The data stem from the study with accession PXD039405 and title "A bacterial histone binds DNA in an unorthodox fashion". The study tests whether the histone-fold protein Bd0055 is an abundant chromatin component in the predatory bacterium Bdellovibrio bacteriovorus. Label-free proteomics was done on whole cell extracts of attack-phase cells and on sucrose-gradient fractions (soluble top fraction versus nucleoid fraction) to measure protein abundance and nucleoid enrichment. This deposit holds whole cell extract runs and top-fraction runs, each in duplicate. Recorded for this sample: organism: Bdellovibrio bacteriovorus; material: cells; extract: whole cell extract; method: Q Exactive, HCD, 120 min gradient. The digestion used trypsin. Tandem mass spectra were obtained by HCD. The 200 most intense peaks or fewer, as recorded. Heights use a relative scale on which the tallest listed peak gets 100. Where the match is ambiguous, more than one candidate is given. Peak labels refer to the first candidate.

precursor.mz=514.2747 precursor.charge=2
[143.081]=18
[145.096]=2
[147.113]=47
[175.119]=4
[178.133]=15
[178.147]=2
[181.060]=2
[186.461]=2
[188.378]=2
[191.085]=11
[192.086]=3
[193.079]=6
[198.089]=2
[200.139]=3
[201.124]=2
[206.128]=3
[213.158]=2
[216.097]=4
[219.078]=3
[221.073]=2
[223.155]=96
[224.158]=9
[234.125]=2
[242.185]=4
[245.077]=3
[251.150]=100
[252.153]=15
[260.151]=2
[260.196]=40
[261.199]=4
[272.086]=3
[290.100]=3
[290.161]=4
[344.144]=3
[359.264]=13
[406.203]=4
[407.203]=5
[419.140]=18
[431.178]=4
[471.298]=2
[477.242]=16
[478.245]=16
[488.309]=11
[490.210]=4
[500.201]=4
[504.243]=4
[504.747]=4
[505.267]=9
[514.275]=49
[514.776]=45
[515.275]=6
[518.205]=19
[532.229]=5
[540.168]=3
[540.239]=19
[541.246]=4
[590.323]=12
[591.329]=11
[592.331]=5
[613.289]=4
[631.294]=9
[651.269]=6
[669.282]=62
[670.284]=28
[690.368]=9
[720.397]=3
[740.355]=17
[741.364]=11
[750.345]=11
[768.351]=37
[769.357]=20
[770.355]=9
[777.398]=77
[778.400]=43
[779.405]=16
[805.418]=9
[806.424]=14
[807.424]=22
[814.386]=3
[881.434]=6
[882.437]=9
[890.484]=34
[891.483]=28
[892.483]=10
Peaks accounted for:
* 147.11 = y(1) +K
* 260.20 = y(2) +L
* 359.26 = y(3) +V
* 488.31 = y(4) +E
* 690.37 = y(6) +SD
* 777.40 = y(7) +S
* 890.48 = y(8) +L
* 251.15 = b(2) +HL
* 540.24 = b(5) +SSD
* 669.28 = b(6) +E
* 768.35 = b(7) +V
* 881.43 = b(8) +L
* 242.19 = y(2)-H2O
* 407.20 = b(4)-H2O
* 651.27 = b(6)-H2O
* 750.35 = b(7)-H2O
* 223.16 = a(2)
* 740.36 = a(7)
* 505.27 = precursor-H2O²⁺
* 514.28 = precursor²⁺
* 201.12 = internal-LS
* 213.16 = internal-VL
* 245.08 = internal-DE
* 272.09 = internal-SSD-H2O
* 290.10 = internal-SSD
* 344.14 = internal-DEV
* 419.14 = internal-SSDE
* 431.18 = internal-SDEV
* 224.16 = a(2)+i
* 252.15 = b(2)+i
* 261.20 = y(2)+i
* 514.78 = precursor²⁺+i
* 515.28 = precursor²⁺+2i
* 541.25 = b(5)+i
* 670.28 = b(6)+i
* 741.36 = a(7)+i
* 769.36 = b(7)+i
* 770.36 = b(7)+2i
* 778.40 = y(7)+i
* 779.41 = y(7)+2i
* 891.48 = y(8)+i
* 892.48 = y(8)+2i
Peptide: HLSSDEVLK
ID confidence: confident
Chemical formula: C44H74N12O16 | Calculated mass: 1026.5346 Da | Precursor error: +0.3 ppm | Share of listed intensity explained: 77% | Protein: Bifunctional protein FolD (folD, Q6MI74) | Position in protein: 103-111 | Measured neutral mass: 1026.535 Da | Residues the ladder does not order: S4-D5